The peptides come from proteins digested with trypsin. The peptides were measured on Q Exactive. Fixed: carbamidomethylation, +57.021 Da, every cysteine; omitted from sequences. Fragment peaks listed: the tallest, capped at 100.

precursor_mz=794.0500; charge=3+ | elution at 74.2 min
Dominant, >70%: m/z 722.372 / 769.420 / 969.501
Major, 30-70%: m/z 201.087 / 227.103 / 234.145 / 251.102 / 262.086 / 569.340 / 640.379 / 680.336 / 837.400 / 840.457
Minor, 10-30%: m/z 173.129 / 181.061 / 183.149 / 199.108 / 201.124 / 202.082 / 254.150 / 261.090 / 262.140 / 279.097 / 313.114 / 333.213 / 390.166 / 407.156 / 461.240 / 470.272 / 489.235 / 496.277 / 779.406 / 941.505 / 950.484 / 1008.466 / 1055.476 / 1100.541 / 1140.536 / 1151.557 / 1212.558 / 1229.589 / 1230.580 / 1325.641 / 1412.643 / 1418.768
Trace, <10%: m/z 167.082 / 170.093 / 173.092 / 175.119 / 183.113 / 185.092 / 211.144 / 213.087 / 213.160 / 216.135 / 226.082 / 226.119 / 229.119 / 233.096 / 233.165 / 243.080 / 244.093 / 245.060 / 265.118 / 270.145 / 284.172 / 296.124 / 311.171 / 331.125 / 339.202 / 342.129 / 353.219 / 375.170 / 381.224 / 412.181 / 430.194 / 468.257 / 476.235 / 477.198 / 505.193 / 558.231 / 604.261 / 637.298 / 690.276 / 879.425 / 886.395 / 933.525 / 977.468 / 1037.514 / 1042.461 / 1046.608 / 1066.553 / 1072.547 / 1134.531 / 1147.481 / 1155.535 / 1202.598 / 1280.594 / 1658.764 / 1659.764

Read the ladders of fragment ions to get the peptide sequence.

The neutral mass is 2379.128 Da for the 3+ precursor at m/z 794.0500.

y series, C-terminal residue first, counted from water plus a proton (19.018):
y2 234.145: +215.127 = tentatively K + S, order unknown
y3 333.213: +99.068 = V
y4 496.277: +163.064 = Y
y6 722.372: +226.095 = tentatively E + P, order unknown
y7 837.400: +115.028 = D
y8 950.484: +113.084 = L/I
y9 1037.514: +87.030 = S
y10 1151.557: +114.043 = N
y11 1280.594: +129.037 = E
Remainder from the last y ion to MH+: 1099.54 = a gap, not read here

From the N-terminus, the b series, with one proton (1.007) as its origin:
b 470.272: +469.265 = a gap, not read here
b 569.340: +99.068 = V
b 640.379: +71.039 = A
b 769.420: +129.041 = E
b 840.457: +71.037 = A
b 969.501: +129.044 = E
b 1100.541: +131.040 = M
b 1229.589: +129.048 = E
b 1658.764: +429.175 = a gap, not read here

These singly charged ions give only part of the sequence: (469.265 Da)VAEAEMENSLD(226.095 Da)YV(215.127 Da). Read L as L or I.

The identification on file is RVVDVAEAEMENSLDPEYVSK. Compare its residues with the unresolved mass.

- RVVD: calculated 469.265, observed 469.265
- PE: calculated 226.095, observed 226.095
- SK: calculated 215.127, observed 215.127
Total: 2379.126 Da calculated, 2379.128 Da from the precursor.

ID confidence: firm
Peak identities: [(722.37, "y6"), (969.50, "b9"), (769.42, "b7"), (234.15, "y2"), (840.46, "b8"), (837.40, "y7"), (201.09, "internal AE"), (640.38, "b6"), (569.34, "b5"), (227.10, "internal PE"), (470.27, "b4"), (390.17, "internal PEY"), (333.21, "y3"), (1100.54, "b10"), (1212.56, "b11-NH3"), (261.09, "internal EM"), (950.48, "y8"), (1229.59, "b11"), (1151.56, "y10"), (496.28, "y4"), (199.11, "internal PE-CO"), (202.08, "internal NS"), (313.11, "internal ENS-H2O"), (941.51, "a9"), (489.24, "internal PEYV"), (173.13, "internal SL-CO"), (201.12, "internal SL"), (1412.64, "b13-H2O"), (233.10, "internal EM-CO"), (1037.51, "y9"), (1280.59, "y11"), (244.09, "internal EN"), (173.09, "internal AE-CO"), (1134.53, "y10-NH3"), (1072.55, "a10"), (226.08, "internal EN-H2O"), (342.13, "internal DPE"), (229.12, "internal LD"), (185.09, "internal DP-CO"), (1658.76, "b15"), (505.19, "internal DPEY"), (331.13, "internal ENS"), (216.14, "y2-H2O"), (213.09, "internal DP"), (183.11, "internal SL-H2O"), (243.08, "internal EM-H2O"), (430.19, "internal NSLD")]